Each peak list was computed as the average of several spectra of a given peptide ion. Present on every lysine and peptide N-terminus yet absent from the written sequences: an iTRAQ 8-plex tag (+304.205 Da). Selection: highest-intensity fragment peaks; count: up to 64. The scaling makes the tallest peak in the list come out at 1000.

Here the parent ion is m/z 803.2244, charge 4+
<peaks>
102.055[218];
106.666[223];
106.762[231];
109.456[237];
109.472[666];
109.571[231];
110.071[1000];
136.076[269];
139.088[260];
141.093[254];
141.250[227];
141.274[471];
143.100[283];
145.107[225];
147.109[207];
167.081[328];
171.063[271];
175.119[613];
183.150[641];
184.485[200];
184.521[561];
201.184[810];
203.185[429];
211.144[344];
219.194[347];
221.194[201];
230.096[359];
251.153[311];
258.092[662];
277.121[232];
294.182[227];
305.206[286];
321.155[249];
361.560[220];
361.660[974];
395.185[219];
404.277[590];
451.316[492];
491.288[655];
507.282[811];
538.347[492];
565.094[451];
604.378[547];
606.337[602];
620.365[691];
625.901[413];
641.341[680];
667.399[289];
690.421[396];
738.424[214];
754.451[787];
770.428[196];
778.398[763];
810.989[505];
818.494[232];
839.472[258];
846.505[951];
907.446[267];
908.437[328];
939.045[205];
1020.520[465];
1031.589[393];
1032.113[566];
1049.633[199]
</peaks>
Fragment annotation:
imm(E)	102.055
whole tag	305.206
b1	404.277
y1	451.316
y2	538.347
b3	606.337
b6++	625.901
y3	667.399
b7++	690.421
y4	738.424
b8++	754.451
b9++	810.989
b5	818.494
y5	839.472
b10++	846.505
b14++	1031.589
y7	1049.633
Best candidate: VSDIVKEQLALAADVPLTAESK
ID confidence: 0.99
Bonds covered: 15 of 21

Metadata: Species: Arabidopsis thaliana. How were the ions fragmented? By HCD.